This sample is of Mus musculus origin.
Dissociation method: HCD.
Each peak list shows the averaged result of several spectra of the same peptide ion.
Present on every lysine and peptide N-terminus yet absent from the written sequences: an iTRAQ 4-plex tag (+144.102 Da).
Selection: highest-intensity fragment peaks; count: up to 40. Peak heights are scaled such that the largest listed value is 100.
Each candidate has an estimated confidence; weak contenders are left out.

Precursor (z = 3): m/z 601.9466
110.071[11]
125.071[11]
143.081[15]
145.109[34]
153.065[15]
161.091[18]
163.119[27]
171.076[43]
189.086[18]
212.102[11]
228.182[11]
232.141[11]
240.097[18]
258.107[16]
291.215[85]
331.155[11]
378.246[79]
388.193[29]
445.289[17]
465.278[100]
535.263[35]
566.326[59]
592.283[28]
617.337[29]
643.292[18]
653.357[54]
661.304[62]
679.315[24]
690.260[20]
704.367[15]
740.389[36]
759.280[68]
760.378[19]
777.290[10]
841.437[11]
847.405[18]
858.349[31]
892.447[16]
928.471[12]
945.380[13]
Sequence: SSS[Phospho]FGSVSTSSTSSK
ID confidence: low, 50%
Close rivals: SS[Phospho]SFGSVSTSSTSSK [low, 45%]
Localization is not certain.
Taxon: Mus musculus
Annotation, taking the likeliest candidate:
  145.109 tag ion
  161.091 internal ST-CO
  171.076 internal ST-H2O
  189.086 internal ST
  232.141 b1
  291.215 y1
  331.155 internal GSVS
  378.246 y2
  388.193 b3-H3PO4
  465.278 y3
  535.263 b4-H3PO4
  566.326 y4
  592.283 b5-H3PO4
  653.357 y5
  679.315 b6-H3PO4
  690.260 b5
  740.389 y6
  759.280 b6-H2O
  777.290 b6
  841.437 y7
  858.349 b7-H2O
  928.471 y8
  945.380 b8-H2O